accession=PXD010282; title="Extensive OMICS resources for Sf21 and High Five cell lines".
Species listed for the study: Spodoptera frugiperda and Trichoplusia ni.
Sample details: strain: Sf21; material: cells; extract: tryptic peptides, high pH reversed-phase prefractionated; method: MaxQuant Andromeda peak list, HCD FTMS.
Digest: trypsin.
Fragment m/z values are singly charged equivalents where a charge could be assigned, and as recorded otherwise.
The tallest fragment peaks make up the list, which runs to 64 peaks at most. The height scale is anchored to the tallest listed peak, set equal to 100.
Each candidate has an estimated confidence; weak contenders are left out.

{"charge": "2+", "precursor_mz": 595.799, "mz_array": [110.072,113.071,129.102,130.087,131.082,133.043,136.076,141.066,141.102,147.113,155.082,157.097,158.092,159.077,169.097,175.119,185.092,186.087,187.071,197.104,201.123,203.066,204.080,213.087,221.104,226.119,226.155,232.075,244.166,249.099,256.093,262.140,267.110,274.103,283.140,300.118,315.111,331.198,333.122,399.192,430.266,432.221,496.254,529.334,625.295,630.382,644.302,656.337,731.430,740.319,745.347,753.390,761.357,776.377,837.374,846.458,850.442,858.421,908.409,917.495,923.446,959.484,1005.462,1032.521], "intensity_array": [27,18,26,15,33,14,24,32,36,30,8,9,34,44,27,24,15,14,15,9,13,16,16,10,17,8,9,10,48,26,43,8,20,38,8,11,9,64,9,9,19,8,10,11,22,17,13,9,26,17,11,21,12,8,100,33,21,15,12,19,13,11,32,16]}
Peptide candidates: {"ASDADTTVVSPK": "99%"}
Mods: none
Matched intensity: 40%
Backbone bonds with an ion: 10 of 11
Residues whose order the peaks leave open: A1-S2
Assigned peaks: y1-H2O (129.102), y1-NH3 (130.087), a2 (131.082), b2-H2O (141.066), y1 (147.113), b2 (159.077), y2-H2O (226.155), y2 (244.166), b3-H2O (256.093), b3 (274.103), y3 (331.198), y4 (430.266), y5 (529.334), y6 (630.382), y7 (731.430), y8 (846.458), y9 (917.495), y10 (1032.521)